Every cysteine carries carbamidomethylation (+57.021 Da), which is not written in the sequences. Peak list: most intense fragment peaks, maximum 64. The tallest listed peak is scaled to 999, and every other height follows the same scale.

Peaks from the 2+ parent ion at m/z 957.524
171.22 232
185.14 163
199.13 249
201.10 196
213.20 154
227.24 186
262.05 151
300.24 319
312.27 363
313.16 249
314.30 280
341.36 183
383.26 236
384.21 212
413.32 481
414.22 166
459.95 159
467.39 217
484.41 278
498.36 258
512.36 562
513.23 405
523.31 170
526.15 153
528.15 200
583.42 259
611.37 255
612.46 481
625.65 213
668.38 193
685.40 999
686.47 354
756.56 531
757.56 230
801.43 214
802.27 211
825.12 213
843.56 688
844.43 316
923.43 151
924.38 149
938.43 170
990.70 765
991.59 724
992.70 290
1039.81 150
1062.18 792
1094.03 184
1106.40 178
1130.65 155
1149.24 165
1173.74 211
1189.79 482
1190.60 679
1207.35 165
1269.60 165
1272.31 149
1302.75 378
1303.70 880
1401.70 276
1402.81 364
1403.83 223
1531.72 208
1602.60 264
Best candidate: VVLAEVIQAFSAPEN[Deamidated]AVR
Est. probability: 0.50
Could also be: VVLAEVIQ[Deamidated]AFSAPENAVR (0.20); VVLAEVIQAFSAPENAVR isolated at M+1 (0.05); none of these (0.25)
Precursor neutral mass: 1913.033 Da
What each peak is (best match): 171.22 a2, 199.13 b2, 312.27 b3, 383.26 b4, 484.41 a5, 512.36 b5, 583.42 a6, 611.37 b6, 668.38 y6-H2O, 1190.60 y11, 1303.70 y12, 1402.81 y13, 1403.83 y13 M+1, 1531.72 y14

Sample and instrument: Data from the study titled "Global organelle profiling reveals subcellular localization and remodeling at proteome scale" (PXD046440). Organisms in this study: Homo sapiens and Human coronavirus OC43. Sample details: strain: HEK293; material: cells. The protein sample was treated with trypsin for digestion. Precursors were fragmented using HCD; instrument: Orbitrap Fusion Lumos. Low-resolution MS/MS; allow 0.5 m/z on fragment masses.